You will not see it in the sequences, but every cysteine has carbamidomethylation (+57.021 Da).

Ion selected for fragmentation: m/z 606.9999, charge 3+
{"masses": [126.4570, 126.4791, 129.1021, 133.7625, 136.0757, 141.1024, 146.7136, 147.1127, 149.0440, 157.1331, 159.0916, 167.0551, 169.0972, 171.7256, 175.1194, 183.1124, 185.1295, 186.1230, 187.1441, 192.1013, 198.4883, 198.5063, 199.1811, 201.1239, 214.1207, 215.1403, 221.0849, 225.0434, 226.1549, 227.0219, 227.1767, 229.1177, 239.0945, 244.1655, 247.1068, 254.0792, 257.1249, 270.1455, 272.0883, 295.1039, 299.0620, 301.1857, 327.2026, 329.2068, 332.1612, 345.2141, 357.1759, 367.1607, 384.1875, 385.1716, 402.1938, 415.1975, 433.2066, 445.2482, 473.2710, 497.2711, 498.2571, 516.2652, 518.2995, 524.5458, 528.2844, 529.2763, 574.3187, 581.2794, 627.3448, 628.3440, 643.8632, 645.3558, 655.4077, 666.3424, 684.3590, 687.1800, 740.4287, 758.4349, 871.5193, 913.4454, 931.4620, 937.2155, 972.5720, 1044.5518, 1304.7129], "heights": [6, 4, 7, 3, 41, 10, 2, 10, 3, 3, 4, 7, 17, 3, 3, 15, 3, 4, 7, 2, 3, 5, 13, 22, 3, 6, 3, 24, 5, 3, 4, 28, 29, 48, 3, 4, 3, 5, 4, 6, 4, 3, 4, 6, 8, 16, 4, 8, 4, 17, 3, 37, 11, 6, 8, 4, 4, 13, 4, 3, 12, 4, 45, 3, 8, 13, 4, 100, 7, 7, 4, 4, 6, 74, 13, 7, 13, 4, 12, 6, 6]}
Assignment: LDSSIPAYTLIATQTPK (confident)
Modified residues: none
Molecular formula: C82H135N19O27
Backbone bonds with an ion: 12 of 16
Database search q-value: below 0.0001
From protein: Ran guanine nucleotide release factor (SMACR_05916, A0A8S8ZTW3)
Residues: 98-114
What each peak is:
147.1127 → y1
244.1655 → y2
345.2141 → y3
473.2710 → y4
574.3187 → y5
645.3558 → y6
758.4349 → y7
871.5193 → y8
972.5720 → y9
229.1177 → b2
516.2652 → b5
684.3590 → b7
129.1021 → y1-18
226.1549 → y2-18
327.2026 → y3-18
627.3448 → y6-18
740.4287 → y7-18
385.1716 → b4-18
498.2571 → b5-18
666.3424 → b7-18
201.1239 → a2
141.1024 → internal-PA-28
157.1331 → internal-IA-28
169.0972 → internal-PA
185.1295 → internal-IA
187.1441 → internal-TL-28
199.1811 → internal-LI-28
215.1403 → internal-TL
227.1767 → internal-LI
332.1612 → internal-PAY
433.2066 → internal-PAYT
136.0757 → imm. Y

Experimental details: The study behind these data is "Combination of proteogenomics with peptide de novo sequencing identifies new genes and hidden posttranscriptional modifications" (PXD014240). Organism: Sordaria macrospora. Sample conditions: strain: R19027 (wild type); genotype: wild type; genome: PRJNA391581; material: mycelium; time: 7 days; medium: BMM liquid medium; method: trypsin digestion, pH 8. Proteolysis: trypsin.